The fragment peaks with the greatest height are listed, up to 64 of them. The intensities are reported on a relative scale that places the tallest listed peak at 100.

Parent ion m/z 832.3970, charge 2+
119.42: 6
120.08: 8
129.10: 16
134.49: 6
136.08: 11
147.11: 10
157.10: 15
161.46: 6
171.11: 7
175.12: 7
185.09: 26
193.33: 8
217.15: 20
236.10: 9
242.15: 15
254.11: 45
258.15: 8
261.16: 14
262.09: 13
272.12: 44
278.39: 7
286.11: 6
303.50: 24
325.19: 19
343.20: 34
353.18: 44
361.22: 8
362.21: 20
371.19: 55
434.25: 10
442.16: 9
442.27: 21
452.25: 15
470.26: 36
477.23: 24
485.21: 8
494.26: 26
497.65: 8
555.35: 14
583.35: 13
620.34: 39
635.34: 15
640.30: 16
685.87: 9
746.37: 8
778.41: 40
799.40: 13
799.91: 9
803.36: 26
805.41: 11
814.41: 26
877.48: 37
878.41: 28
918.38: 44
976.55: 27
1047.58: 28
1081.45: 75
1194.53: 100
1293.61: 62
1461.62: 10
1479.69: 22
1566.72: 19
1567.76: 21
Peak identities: [(129.10, "y1-H2O"), (136.08, "immonium Y"), (147.11, "y1"), (157.10, "a2"), (185.09, "b2"), (254.11, "b3-H2O"), (261.16, "y2"), (272.12, "b3"), (343.20, "a4"), (353.18, "b4-H2O"), (362.21, "y3"), (371.19, "b4"), (442.16, "internal YDY"), (442.27, "a5"), (452.25, "b5-H2O"), (470.26, "b5"), (477.23, "y4"), (555.35, "a6"), (583.35, "b6"), (640.30, "y5"), (803.36, "y6"), (918.38, "y7"), (1081.45, "y8"), (1194.53, "y9"), (1293.61, "y10"), (1479.69, "y12"), (1566.72, "y13")]
Proposed peptide: PSSVVLYDYYDTNK
Estimated confidence: very high
Mods: none
Explained intensity: 60%
Bond coverage: 13 of 13
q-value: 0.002
Stretches of unproven order: none

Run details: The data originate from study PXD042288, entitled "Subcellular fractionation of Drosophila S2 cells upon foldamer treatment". The sample was obtained from Drosophila melanogaster. Conditions of this sample: material: cultured cells; medium: Schneider's Drosophila medium; time: 48 h. Digestion of the proteins employed trypsin. Instrument: Q Exactive HF; fragmentation: HCD.